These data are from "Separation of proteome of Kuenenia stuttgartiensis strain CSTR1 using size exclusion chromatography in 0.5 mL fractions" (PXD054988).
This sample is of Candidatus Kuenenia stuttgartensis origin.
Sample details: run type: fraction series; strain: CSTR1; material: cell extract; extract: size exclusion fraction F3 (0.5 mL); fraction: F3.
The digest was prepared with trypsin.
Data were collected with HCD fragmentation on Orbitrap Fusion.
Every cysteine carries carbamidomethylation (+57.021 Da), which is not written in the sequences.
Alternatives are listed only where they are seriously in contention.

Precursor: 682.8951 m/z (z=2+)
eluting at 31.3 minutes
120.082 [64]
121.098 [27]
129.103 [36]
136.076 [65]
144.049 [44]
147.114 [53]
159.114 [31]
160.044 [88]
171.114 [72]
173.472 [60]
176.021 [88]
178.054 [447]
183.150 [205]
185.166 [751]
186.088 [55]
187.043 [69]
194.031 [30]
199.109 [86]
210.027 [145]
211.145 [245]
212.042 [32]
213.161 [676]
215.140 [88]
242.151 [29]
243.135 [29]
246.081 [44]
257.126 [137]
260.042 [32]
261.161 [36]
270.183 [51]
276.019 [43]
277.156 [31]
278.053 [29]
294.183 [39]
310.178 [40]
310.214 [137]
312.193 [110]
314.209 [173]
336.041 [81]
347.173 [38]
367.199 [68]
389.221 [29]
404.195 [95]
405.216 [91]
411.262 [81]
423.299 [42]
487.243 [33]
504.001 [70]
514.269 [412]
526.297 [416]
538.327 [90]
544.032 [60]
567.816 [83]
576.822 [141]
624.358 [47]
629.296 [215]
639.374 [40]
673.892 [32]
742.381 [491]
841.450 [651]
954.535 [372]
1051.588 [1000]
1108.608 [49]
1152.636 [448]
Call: VITPLVIDFGYK
Confidence: secure
Modified residues: none | Formula: C67H105N13O17 | Intensity explained: 77% | Taxon: Kuenenia stuttgartiensis | Cleavage: one end was not made by the enzyme
Peak identities: 120.08 (Imm-F), 129.10 (y1-H2O), 136.08 (Imm-Y), 147.11 (y1), 171.11 (int(TP-CO)), 183.15 (int(PL-CO)), 185.17 (a2), 199.11 (int(TP)), 211.15 (int(PL)), 213.16 (b2), 215.14 (int(IT)), 294.18 (int(ITP-H2O)), 310.18 (y2), 310.21 (int(PLV)), 312.19 (int(ITP)), 314.21 (b3), 367.20 (y3), 411.26 (b4), 423.30 (int(PLVI)), 514.27 (y4), 526.30 (y9²⁺), 538.33 (int(PLVID)), 567.82 (y10-H2O²⁺), 576.82 (y10²⁺), 624.36 (y11-H2O²⁺), 629.30 (y5), 673.89 (precursor-H2O²⁺), 742.38 (y6), 841.45 (y7), 954.54 (y8), 1051.59 (y9), 1152.64 (y10)